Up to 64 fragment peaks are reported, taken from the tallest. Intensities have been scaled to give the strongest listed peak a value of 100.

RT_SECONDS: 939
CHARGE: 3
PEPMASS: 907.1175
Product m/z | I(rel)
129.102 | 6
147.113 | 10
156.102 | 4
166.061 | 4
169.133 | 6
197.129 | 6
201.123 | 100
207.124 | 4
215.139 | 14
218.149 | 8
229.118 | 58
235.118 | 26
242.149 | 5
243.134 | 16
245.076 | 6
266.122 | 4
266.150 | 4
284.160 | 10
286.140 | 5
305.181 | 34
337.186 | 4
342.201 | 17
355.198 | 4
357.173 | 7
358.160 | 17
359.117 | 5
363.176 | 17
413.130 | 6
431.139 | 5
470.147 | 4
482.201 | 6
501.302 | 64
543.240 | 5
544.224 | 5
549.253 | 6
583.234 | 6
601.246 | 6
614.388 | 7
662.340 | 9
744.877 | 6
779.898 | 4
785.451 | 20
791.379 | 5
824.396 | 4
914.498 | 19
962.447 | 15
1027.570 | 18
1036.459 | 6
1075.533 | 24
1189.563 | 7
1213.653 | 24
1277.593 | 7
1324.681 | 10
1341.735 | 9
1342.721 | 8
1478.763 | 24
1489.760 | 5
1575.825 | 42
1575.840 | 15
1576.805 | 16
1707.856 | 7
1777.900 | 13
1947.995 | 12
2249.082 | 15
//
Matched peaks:
147.113 → y1+
218.149 → y2+
305.181 → y3+
501.302 → y5+
614.388 → y6+
785.451 → y8+
914.498 → y9+
1027.570 → y10+
1213.653 → y11+
1478.763 → y13+
1575.825 → y14+
1777.900 → y16+
1947.995 → y18+
2249.082 → y21+
1189.563 → y22++
229.118 → b2+
342.201 → b3+
129.102 → y1-H2O+
242.149 → y5-H2O++
1324.681 → y12-NH3+
779.898 → y14-NH3++
201.123 → a2+
169.133 → int. PV-CO
197.129 → int. PV
207.124 → int. PH-CO
215.139 → int. IE-CO
235.118 → int. PH
243.134 → int. IE
245.076 → int. ED
266.122 → int. HQ
266.150 → int. PVS-H2O
284.160 → int. PVS
286.140 → int. DGI
355.198 → int. PVSA
357.173 → int. ADGI
358.160 → int. IED
359.117 → int. DADG
363.176 → int. PHQ
431.139 → int. EDAD
549.253 → int. PHQW
662.340 → int. PHQWL
791.379 → int. PHQWLE
Matches:
* DIIEDADGIAMPHQWLEGNLPVSAK (very strong, 99%)
Chemical formula: C120H187N31O39S
Monoisotopic mass: 2718.3323 Da
Explained intensity: 80%
Bond coverage: 16 of 24
Neutral mass: 2718.331 Da
Residues whose order the peaks leave open: D1-I2, D5-D7, G8-I9, A10-M11, H13-Q14, G18-N19, P21-V22

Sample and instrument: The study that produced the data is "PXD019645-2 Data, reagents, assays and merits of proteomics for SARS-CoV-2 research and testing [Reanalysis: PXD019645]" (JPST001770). The digesting enzyme was trypsin. MS/MS acquired on Orbitrap Fusion Lumos.